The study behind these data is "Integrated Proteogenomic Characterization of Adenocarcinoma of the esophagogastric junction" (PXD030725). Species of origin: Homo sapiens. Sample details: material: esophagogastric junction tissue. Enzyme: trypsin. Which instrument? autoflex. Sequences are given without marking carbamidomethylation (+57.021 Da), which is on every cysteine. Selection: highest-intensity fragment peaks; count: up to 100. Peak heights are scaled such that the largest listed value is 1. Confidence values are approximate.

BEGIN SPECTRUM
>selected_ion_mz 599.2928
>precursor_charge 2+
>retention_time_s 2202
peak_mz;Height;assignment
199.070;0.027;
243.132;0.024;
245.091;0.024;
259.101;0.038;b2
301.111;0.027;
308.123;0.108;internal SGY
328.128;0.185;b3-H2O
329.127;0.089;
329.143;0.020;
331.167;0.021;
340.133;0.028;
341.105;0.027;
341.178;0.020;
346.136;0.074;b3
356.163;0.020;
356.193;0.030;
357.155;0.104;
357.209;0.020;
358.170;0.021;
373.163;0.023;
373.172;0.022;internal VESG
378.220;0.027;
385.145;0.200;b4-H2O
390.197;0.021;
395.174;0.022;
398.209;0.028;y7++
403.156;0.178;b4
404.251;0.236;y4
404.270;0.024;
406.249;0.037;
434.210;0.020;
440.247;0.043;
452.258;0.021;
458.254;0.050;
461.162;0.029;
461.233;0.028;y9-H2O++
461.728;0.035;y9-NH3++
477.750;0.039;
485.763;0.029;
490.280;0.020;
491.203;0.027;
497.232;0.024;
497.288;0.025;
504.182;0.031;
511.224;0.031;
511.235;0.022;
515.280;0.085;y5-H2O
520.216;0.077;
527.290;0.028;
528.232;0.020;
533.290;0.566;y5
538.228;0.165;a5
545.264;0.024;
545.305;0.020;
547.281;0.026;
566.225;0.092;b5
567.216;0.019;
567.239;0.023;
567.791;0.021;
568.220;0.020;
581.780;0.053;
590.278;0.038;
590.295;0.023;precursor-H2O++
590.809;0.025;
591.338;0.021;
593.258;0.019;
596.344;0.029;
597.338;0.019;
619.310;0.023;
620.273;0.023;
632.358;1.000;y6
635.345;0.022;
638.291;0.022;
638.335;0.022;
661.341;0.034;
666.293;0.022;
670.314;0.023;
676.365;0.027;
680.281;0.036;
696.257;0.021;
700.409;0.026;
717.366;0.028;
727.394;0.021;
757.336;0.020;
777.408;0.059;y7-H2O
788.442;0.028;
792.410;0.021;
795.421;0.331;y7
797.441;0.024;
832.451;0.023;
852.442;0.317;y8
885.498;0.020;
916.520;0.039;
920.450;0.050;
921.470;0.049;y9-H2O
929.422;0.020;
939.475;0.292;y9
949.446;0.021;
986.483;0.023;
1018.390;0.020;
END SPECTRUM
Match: [-18.0106]-EFSGYVESGLK 75%
Observed mass: 1196.571 Da